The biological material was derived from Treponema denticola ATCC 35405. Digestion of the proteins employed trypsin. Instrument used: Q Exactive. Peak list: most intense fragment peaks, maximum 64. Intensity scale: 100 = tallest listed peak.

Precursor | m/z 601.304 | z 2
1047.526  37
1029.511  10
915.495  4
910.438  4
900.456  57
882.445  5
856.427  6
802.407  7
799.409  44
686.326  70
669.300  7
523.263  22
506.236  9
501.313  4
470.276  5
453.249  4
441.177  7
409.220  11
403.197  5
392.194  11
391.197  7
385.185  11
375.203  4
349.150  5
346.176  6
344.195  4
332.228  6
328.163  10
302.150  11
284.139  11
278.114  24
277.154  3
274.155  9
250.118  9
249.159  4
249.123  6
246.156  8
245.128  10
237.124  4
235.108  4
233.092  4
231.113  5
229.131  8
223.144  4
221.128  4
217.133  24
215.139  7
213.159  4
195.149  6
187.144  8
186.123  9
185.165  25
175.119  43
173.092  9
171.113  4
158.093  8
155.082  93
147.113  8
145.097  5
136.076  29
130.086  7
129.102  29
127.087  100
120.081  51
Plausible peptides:
  GPFTLYNYAR (0.99)
Theoretical neutral mass: 1200.5928 Da; Bond coverage: 8 of 9; Neutral mass: 1200.593 Da
Peak labels: 120.081 imm F, 127.087 a2, 136.076 imm Y, 155.082 b2, 158.093 y1-NH3, 175.119 y1, 187.144 internal TL-CO, 215.139 internal TL, 217.133 internal PF-CO, 221.128 internal FT-CO, 229.131 y2-NH3, 231.113 internal FT-H2O, 235.108 internal YA, 245.128 internal PF, 246.156 y2, 249.123 internal FT, 249.159 internal LY-CO, 250.118 internal YN-CO, 274.155 a3, 277.154 internal LY, 278.114 internal YN, 284.139 b3-H2O, 302.150 b3, 328.163 internal PFT-H2O, 346.176 internal PFT, 349.150 internal NYA, 375.203 a4, 385.185 b4-H2O, 391.197 internal LYN, 392.194 y3-NH3, 403.197 b4, 409.220 y3, 441.177 internal YNY, 506.236 y4-NH3, 523.263 y4, 669.300 y5-NH3, 686.326 y5, 799.409 y6, 882.445 y7-H2O, 900.456 y7, 1029.511 y8-H2O, 1047.526 y8